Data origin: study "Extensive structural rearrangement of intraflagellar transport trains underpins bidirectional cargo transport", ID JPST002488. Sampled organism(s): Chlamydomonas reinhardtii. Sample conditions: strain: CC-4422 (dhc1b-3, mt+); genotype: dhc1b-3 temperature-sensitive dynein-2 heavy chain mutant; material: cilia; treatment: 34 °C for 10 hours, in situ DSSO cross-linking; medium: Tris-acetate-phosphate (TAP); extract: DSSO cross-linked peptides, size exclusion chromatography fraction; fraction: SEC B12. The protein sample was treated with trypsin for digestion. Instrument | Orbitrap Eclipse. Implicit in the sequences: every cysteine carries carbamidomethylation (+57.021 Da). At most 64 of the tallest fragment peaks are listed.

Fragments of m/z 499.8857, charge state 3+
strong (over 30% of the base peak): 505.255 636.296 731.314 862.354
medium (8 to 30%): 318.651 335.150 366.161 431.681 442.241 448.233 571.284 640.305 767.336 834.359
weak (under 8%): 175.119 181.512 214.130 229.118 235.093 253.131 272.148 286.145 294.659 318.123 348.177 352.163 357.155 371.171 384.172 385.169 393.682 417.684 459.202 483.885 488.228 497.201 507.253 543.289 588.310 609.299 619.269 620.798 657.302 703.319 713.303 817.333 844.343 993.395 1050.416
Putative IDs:
* GRLDECMMGLCR	99%
Modified residues: only the fixed ones
Precursor mass error: -0.3 ppm
Intensity explained: 87%
Bonds covered: 9 of 11
Protein: Uncharacterized protein (CHLRE_06g308650v5, A0A2K3DRI4)
Residues: 757-768
Taxon: Chlamydomonas reinhardtii
Measured neutral mass: 1496.635 Da
Order taken from the database: G1-R2, L3-D4
Assigned peaks:
y1	175.119
y2	335.150
y3	448.233
y4	505.255
y4²⁺	253.131
y5	636.296
y5²⁺	318.651
y6	767.336
y6²⁺	384.172
b2	214.130
b4	442.241
b5	571.284
b5²⁺	286.145
b6	731.314
b6²⁺	366.161
b7	862.354
b7²⁺	431.681
b8	993.395
b8²⁺	497.201
b9	1050.416
y2-NH3	318.123
y4-NH3	488.228
y5-NH3	619.269
b6-H2O	713.303
b6-H2O²⁺	357.155
b7-H2O	844.343
a5	543.289
a6	703.319
a7	834.359
internal-LD	229.118